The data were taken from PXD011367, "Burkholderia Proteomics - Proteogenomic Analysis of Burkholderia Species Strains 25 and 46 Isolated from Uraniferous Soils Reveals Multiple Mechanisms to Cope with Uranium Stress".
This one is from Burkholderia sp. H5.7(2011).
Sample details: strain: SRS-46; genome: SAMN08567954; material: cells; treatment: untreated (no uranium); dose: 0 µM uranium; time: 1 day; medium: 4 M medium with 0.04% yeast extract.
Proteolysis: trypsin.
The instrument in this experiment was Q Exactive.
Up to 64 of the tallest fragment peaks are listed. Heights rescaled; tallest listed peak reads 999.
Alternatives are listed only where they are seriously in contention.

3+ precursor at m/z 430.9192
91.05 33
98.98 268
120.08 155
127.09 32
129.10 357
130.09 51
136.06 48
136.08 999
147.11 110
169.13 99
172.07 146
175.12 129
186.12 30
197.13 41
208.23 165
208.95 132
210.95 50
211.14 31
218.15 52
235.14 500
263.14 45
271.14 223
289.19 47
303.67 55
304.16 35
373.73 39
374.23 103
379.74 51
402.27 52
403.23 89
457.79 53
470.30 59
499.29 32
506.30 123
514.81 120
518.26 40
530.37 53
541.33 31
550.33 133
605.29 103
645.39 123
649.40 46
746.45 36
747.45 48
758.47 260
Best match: YVNGVLDKLAAK
Probability: 99%
Lower-ranked matches: none found
Modified residues: none
Precursor error: +1.1 ppm
Interpreted peaks: y1-H2O (129.10) | y1-NH3 (130.09) | imm. Y (136.08) | y1 (147.11) | internal NG (172.07) | y2 (218.15) | a2 (235.14) | b2 (263.14) | internal VNG (271.14) | y3 (289.19) | y7++ (379.74) | y4 (402.27) | y9++ (457.79) | y10-NH3++ (506.30) | y10++ (514.81) | y5 (530.37) | y6 (645.39) | y7 (758.47)